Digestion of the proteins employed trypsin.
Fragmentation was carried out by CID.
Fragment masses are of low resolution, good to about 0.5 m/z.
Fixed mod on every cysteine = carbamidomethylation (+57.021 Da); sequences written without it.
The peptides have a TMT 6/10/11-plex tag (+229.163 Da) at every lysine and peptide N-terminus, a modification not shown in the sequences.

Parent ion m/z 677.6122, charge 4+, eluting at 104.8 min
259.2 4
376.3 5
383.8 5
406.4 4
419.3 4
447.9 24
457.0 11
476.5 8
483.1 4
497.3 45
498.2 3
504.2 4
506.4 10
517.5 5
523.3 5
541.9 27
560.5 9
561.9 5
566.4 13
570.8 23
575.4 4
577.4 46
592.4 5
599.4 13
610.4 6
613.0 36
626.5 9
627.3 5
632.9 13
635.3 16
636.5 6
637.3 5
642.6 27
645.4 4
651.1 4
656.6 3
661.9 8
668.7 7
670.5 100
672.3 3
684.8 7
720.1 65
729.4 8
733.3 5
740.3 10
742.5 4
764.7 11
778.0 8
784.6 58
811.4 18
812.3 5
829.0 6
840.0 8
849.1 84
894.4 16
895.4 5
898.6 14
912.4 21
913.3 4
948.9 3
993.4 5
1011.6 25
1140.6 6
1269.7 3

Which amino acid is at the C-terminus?
Lysine, K.

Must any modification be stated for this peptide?
None.

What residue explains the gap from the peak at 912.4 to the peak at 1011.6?
It works out to 99.2, which fits valine (V) (residue mass 99.1).

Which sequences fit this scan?
FVTYATVEEVDAAMNARPHK (confidence 0.99)

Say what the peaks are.
376.3 = y1, 383.8 = y4 2+, 419.3 = y5 2+, 476.5 = y6 2+ or b2, 506.4 = b7 2+, 541.9 = y7 2+, 566.4 = y13 3+, 570.8 = b8 2+, 577.4 = b3 or y8 2+, 599.4 = y14 3+, 610.4 = y3, 613.0 = y9 2+, 635.3 = b9 2+, 670.5 = y10 2+, 684.8 = b10 2+, 720.1 = y11 2+, 733.3 = b11-H2O 2+, 740.3 = b4, 742.5 = b11 2+, 778.0 = b12 2+ or y19 3+, 784.6 = y12 2+, 811.4 = b5, 812.3 = b5 13C, 840.0 = y13-H2O 2+, 849.1 = y13 2+, 894.4 = b6-H2O, 895.4 = b6-H2O 13C, 898.6 = y14 2+, 912.4 = b6, 913.3 = b6 13C, 948.9 = y15 2+, 993.4 = b7-H2O, 1011.6 = b7, 1140.6 = b8, 1269.7 = b9

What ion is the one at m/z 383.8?
Peak at m/z 383.8, assigned y4 2+: the last 4 residues (RPHK), charge 2+.

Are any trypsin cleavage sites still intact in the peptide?
No missed cleavages.

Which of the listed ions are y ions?
y1, y3, y4, y5, y7, y9, y10, y11, y12, y13, y14 and y15.